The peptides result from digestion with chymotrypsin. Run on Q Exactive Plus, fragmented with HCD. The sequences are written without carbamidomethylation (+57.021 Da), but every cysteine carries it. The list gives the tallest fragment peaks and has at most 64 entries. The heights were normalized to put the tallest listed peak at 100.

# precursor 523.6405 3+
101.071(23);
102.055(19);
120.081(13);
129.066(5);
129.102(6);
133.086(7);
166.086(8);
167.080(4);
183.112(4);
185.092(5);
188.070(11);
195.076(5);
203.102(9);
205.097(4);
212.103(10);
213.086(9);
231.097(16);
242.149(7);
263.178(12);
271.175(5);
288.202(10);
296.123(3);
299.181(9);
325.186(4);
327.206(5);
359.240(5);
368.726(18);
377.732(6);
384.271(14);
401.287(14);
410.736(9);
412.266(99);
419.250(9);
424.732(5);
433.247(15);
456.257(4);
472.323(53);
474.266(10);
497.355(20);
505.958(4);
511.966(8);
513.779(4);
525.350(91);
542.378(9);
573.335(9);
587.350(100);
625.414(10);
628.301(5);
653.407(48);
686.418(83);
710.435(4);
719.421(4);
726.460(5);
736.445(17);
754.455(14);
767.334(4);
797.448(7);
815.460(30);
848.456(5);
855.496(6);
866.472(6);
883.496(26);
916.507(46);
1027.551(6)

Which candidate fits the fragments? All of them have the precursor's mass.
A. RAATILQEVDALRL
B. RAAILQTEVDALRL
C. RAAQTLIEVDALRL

Best fit: B
Totals of matched b and y ions: 11 for A, 16 for B and 11 for C.

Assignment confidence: very strong
Annotated peaks: {"immonium Q": 101.071, "immonium E": 102.055, "int. TE-CO": 203.102, "int. TE-H2O": 213.086, "int. TE": 231.097, "int. LQ": 242.149, "b5++": 263.178, "y2-NH3+": 271.175, "y2+": 288.202, "b3+": 299.181, "b6++": 327.206, "b7-H2O++": 368.726, "b7++": 377.732, "a4+": 384.271, "y3+": 401.287, "b4+": 412.266, "b8-H2O++": 433.247, "int. DALR": 456.257, "y4+": 472.323, "a5+": 497.355, "y9-H2O++": 513.779, "b5+": 525.350, "y5+": 587.350, "a6+": 625.414, "b6+": 653.407, "y6+": 686.418, "a7+": 726.460, "b7-H2O+": 736.445, "b7+": 754.455, "y7-H2O+": 797.448, "y7+": 815.460, "a8+": 855.496, "b8-NH3+": 866.472, "b8+": 883.496, "y8+": 916.507}